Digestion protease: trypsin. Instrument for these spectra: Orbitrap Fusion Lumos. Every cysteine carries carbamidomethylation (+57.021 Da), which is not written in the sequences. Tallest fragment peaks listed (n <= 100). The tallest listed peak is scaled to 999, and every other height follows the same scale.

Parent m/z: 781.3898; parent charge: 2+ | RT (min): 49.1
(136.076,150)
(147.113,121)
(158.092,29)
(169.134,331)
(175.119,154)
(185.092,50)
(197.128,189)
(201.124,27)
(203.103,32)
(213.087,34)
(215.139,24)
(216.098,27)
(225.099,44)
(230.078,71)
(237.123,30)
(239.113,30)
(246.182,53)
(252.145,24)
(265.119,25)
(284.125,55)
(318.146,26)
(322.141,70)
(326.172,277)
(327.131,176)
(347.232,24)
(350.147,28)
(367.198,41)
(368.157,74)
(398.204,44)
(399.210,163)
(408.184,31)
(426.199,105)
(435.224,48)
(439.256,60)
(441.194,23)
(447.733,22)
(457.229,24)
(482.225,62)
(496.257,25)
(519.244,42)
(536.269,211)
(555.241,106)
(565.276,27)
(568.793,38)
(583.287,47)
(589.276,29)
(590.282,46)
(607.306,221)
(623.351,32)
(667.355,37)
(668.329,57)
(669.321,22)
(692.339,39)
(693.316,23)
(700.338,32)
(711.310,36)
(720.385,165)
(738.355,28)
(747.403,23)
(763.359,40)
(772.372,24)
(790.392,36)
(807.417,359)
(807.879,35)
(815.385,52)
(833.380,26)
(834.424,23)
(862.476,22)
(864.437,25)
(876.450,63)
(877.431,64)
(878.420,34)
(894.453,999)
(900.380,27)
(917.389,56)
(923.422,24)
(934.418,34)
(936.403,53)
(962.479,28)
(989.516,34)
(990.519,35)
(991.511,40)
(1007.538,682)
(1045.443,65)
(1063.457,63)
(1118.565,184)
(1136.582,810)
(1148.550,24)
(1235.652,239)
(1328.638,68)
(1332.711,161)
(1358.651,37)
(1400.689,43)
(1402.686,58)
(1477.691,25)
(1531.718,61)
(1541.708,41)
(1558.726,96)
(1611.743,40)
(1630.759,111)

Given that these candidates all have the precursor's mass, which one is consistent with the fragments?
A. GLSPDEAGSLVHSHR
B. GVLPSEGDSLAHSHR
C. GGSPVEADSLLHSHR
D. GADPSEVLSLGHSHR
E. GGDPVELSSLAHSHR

Which one? E, GGDPVELSSLAHSHR. b and y ions matched to peaks: 3 for A, 6 for B, 4 for C, 3 for D and 18 for E.

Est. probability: 99%
Fragment matches: y8 (894.453) | y10 (1136.582) | y9 (1007.538) | y7 (807.417) | internal-PV-CO (169.134) | internal-PVE (326.172) | y11 (1235.652) | y5 (607.306) | y4 (536.269) | internal-PV (197.128) | y10-H2O (1118.565) | b4 (327.131) | y6 (720.385) | y3 (399.210) | y12 (1332.711) | y1 (175.119) | b6 (555.241) | b5 (426.199) | b3 (230.078) | y8-NH3 (877.431) | y8-H2O (876.450) | internal-PVEL (439.256) | b7 (668.329) | internal-DP-CO (185.092) | y5-NH3 (590.282) | internal-HS (225.099) | a5 (398.204) | y4-NH3 (519.244) | y10++ (568.793) | y7-NH3 (790.392) | y9-NH3 (990.519) | internal-DP (213.087) | b5-H2O (408.184) | y1-NH3 (158.092) | internal-LS (201.124) | y8++ (447.733)